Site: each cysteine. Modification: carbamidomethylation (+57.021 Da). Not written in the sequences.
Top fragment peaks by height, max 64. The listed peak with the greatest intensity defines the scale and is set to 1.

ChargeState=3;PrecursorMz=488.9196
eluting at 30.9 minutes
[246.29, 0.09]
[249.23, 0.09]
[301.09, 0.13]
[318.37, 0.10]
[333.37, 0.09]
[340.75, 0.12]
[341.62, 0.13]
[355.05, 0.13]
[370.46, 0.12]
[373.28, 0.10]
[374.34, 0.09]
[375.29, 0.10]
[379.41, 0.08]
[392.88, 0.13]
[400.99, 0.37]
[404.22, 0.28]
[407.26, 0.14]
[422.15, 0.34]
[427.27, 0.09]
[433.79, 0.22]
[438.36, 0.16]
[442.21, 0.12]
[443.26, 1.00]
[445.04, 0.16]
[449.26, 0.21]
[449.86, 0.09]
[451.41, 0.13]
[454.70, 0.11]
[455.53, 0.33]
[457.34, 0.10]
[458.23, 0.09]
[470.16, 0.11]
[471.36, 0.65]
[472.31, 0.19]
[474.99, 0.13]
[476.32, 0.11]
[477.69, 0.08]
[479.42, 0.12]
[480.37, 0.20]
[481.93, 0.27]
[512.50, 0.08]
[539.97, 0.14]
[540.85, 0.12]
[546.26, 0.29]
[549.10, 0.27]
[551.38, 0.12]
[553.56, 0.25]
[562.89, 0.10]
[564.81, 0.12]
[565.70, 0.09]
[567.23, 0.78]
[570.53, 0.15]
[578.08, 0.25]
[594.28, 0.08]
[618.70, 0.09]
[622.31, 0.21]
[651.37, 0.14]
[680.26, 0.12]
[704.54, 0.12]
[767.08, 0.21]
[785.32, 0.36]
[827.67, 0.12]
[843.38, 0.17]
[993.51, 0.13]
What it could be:
1. TASQYAYLYSGIK, 90%
Mods: none | Precursor mass error: +5.0 ppm | Explained intensity: 20% | Bond coverage: 4 of 12 | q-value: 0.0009 | Measured neutral mass: 1463.737 Da
Fragment ions:
y6^2	340.75
y4	404.22
y7^2	422.15
b8^2	449.86
y5	567.23
b6	622.31
b7	785.32
y7	843.38

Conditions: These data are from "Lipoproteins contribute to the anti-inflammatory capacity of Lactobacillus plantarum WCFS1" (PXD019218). Species: Lactiplantibacillus plantarum WCFS1. Culture supernatant proteins TCA-precipitated, SDS-PAGE, five gel slices per sample, in-gel trypsin digestion, C18 cleanup, nanoLC (EASY-nLC) on LTQ Orbitrap XL, label-free quantitation. Sample details: strain: WCFS1; material: culture supernatant proteins; medium: chemically defined medium; extract: TCA precipitation, SDS-PAGE gel slices; genotype: lgt deletion mutant; fraction: gel slice 5. Digest: trypsin. Dissociation method: CID. Fragment masses are of low resolution, good to about 0.5 m/z.